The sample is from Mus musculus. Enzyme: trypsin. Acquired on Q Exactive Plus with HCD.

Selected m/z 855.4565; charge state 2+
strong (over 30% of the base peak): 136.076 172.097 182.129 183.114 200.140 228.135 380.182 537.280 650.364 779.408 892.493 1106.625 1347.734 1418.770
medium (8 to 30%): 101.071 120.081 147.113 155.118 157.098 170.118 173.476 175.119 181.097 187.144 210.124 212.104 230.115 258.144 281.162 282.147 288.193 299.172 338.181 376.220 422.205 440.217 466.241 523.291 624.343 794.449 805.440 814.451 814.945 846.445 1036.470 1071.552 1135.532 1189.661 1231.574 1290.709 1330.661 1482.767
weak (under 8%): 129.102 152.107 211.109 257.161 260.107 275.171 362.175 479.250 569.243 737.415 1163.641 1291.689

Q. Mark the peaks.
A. 101.071 -> a1; 136.076 -> imm Y; 175.119 -> y1; 200.140 -> a2; 210.124 -> b2-H2O; 211.109 -> b2-NH3; 212.104 -> internal-AGT-H2O; 228.135 -> b2; 230.115 -> internal-AGT; 281.162 -> b3-H2O; 282.147 -> b3-NH3; 299.172 -> b3; 338.181 -> y2; 362.175 -> internal-M[Oxidation]K[hydroxyisobutyryl]; 440.217 -> b5-NH3; 466.241 -> y3; 537.280 -> y4; 650.364 -> y5; 779.408 -> y6; 846.445 -> prec-H2O 2+; 892.493 -> y7; 1106.625 -> y8; 1189.661 -> y9-CH4SO; 1290.709 -> y10-CH4SO; 1347.734 -> y11-CH4SO; 1418.770 -> y12-CH4SO; 1482.767 -> y12

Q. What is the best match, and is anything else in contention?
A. QVAGTM[Oxidation]K[hydroxyisobutyryl]LELAQYR
Confidence: highly likely
Runners-up: none in contention

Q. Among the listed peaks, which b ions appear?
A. b2 and b3.